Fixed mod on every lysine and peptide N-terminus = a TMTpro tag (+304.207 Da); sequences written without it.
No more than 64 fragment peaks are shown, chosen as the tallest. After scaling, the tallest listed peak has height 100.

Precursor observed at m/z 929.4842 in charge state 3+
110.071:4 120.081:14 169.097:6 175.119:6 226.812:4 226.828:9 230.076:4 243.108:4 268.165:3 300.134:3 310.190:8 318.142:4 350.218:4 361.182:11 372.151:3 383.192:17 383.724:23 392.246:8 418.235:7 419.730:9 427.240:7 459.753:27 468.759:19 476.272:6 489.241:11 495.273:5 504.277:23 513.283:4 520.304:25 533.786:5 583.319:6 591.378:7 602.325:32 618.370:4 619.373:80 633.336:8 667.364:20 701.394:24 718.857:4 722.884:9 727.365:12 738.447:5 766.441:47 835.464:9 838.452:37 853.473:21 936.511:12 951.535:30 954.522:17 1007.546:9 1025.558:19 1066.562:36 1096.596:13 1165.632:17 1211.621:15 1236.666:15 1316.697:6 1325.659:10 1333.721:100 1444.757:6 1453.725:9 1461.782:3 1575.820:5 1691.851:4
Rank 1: SQVFSTAADNQPAVDIHVLQGER
How sure: near certain
Molecular formula: C114[13C]7H193N33[15N]2O40
Calculated monoisotopic mass: 2785.4320 Da
Explained intensity: 82%
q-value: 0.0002
Protein: Chaperone protein DnaK (dnaK, Q6MNF8)
Labelled peaks:
- y1, 175.119
- y3, 361.182
- y4, 489.241
- y5, 602.325
- y6, 701.394
- y7, 838.452
- y7^2, 419.730
- y8, 951.535
- y8^2, 476.272
- y9, 1066.562
- y9^2, 533.786
- y10, 1165.632
- y10^2, 583.319
- y11, 1236.666
- y12, 1333.721
- y12^2, 667.364
- y13, 1461.782
- y14, 1575.820
- b1, 392.246
- b2, 520.304
- b3, 619.373
- b4, 766.441
- b5, 853.473
- b6, 954.522
- b7, 1025.558
- b8, 1096.596
- b9, 1211.621
- b10, 1325.659
- b11, 1453.725
- y12-NH3, 1316.697
- y13-NH3, 1444.757
- y13-NH3^2, 722.884
- b5-H2O, 835.464
- b6-H2O, 936.511
- b7-H2O, 1007.546
- a3, 591.378
- a4, 738.447
- PA internal, 169.097
- DN internal, 230.076
- NQ internal, 243.108
- PAV internal, 268.165
- IHV internal, 350.218
- AADN internal, 372.151
- PAVD internal, 383.192
- PAVDIH internal, 633.336
- immonium H, 110.071
- immonium F, 120.081

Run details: Species sampled: Bdellovibrio bacteriovorus HD100. Recorded for this sample: strain: HD100 and K-12 MG1655; material: cell pellet; genotype: wild type; medium: Ca/HEPES buffer. Protease: trypsin. Data were collected on Orbitrap Fusion Lumos.